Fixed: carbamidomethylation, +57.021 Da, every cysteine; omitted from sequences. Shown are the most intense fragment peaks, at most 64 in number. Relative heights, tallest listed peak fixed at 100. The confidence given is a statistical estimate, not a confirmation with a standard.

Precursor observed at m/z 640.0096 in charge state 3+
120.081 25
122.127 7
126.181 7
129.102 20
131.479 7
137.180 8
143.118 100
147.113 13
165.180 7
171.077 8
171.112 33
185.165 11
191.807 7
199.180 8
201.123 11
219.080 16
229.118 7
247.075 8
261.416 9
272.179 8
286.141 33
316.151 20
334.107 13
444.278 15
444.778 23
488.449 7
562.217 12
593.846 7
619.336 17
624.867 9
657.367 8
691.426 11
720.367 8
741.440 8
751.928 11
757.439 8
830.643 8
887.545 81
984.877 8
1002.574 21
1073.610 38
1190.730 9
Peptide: GLDMSDLLADPVLRFQK, high, 99%
Modifications: none
Formula: C85H140N22O26S
Mass error: +2.1 ppm
Explained intensity: 69%
Cleavages seen: 8 of 16
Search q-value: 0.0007
From protein: Acyl-CoA Delta(11) desaturase-like (LOC113497645, A0A7E5VXI9)
Precursor neutral mass: 1917.007 Da
Peaks accounted for:
120.081 25 imm F
122.127 7 ?
126.181 7 ?
129.102 20 y1-H2O
131.479 7 ?
137.180 8 ?
143.118 100 a2
147.113 13 y1
165.180 7 ?
171.077 8 ?
171.112 33 b2
185.165 11 ?
191.807 7 ?
199.180 8 ?
201.123 11 int LD-CO
219.080 16 int MS
229.118 7 int LD
247.075 8 int DM
261.416 9 ?
272.179 8 ?
286.141 33 b3
316.151 20 int SDL
334.107 13 int DMS
444.278 15 y7 2+
444.778 23 ?
488.449 7 ?
562.217 12 ?
593.846 7 y10 2+
619.336 17 ?
624.867 9 ?
657.367 8 ?
691.426 11 y5
720.367 8 ?
741.440 8 int PVLRFQ
751.928 11 ?
757.439 8 ?
830.643 8 ?
887.545 81 y7
984.877 8 ?
1002.574 21 y8
1073.610 38 y9
1190.730 9 ?

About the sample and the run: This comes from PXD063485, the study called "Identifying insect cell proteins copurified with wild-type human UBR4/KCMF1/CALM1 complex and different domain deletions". The specimen is from Trichoplusia ni. Human UBR4/KCMF1/CALM1 E4 ubiquitin ligase complexes (wild type and deletions of the KCMF1 ZZ-DZB domain, the UBR4 BS2 domain or the UBR4 UBL domain) were purified from insect cells. LC-MS identified insect proteins that copurify with the complexes, looking for proteins lost on domain deletion. Digests with three proteases were used to map the native N-termini of the copurified proteins. Each run is a combined search result covering several complex variants. Sample details: strain: High Five cells; material: purified recombinant human UBR4/KCMF1/CALM1 complex with copurified insect proteins; extract: HisTrap affinity and size-exclusion purification. Digest: trypsin. These are HCD spectra acquired on Orbitrap Exploris 480.